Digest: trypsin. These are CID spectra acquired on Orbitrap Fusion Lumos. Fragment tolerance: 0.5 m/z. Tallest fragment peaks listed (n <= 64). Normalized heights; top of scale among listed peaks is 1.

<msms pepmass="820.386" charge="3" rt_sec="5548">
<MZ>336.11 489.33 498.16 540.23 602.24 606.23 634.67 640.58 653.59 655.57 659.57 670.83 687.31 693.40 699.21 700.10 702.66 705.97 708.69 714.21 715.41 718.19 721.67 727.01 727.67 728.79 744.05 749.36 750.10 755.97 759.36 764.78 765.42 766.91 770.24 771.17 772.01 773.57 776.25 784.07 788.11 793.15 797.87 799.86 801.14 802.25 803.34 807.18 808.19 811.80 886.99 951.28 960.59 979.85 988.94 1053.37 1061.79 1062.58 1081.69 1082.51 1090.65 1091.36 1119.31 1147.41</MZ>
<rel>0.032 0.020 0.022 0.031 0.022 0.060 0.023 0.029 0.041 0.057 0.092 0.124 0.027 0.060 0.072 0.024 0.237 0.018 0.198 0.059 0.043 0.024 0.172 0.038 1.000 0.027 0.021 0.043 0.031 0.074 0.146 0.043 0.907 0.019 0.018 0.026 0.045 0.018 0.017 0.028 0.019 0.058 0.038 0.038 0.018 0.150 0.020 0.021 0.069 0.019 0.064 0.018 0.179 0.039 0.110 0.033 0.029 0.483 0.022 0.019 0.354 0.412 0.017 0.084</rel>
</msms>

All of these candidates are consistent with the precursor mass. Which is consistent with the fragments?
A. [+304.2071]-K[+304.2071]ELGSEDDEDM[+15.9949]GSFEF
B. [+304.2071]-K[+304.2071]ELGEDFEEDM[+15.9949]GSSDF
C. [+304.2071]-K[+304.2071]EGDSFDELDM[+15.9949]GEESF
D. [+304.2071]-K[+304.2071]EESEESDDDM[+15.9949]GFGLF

Answer: D
Series b and y, matched ions: 2 for A, 5 for B, 3 for C and 17 for D.

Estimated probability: 99%
Assignments: {"y3": 336.11, "y5": 540.23, "y6": 687.31, "y7": 802.25, "b6^2": 670.83, "b8^2": 772.01, "b10^2": 886.99, "b11^2": 960.59, "b12^2": 988.94, "b13^2": 1062.58, "b14^2": 1091.36, "b15^2": 1147.41, "y7+i": 803.34}